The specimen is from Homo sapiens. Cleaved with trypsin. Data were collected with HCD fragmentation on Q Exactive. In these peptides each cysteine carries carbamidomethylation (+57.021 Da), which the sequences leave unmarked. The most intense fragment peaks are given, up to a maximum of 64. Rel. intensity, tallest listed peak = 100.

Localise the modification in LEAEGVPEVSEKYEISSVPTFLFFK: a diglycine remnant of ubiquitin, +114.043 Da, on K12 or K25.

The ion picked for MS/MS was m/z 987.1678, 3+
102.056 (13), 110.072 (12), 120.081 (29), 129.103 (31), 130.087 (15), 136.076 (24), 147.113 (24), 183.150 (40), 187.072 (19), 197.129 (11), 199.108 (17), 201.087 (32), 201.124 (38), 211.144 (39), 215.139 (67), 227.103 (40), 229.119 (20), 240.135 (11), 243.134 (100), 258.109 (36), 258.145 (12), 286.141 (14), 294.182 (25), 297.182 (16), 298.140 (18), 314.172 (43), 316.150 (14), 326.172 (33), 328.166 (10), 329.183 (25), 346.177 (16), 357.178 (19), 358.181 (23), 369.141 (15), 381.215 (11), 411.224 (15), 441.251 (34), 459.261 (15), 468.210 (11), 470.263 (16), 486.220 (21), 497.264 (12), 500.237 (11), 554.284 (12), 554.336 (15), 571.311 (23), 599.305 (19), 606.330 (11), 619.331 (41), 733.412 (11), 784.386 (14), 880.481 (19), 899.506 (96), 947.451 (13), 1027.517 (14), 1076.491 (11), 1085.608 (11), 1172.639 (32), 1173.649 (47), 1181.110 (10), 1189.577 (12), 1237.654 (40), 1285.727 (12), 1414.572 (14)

The assignment to K12 agrees with y3 at 441.251, y7 at 899.506 and y10 at 1172.639, while the assignment to K25 does not. The peptide is LEAEGVPEVSEK[+114.0429]YEISSVPTFLFFK, with the modification on K12.

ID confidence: 0.99
Fragment assignments:
102.056 → imm. E
120.081 → imm. F
129.103 → y1-H2O
130.087 → y1-NH3
136.076 → imm. Y
147.113 → y1
215.139 → a2
243.134 → b2
258.109 → int. AEG
286.141 → int. EGV
294.182 → y2
298.140 → int. EVS-H2O
314.172 → b3
316.150 → int. EVS
326.172 → int. VPE
328.166 → int. PTF-H2O
346.177 → int. PTF
357.178 → int. AEGV
441.251 → y3
459.261 → int. PTFL
500.237 → b5
554.336 → y4
571.311 → a6
599.305 → b6
606.330 → int. PTFLF
784.386 → int. PEVSEK[+114.0429]
899.506 → y7
1085.608 → y9
1172.639 → y10
1181.110 → y19 2+
1285.727 → y11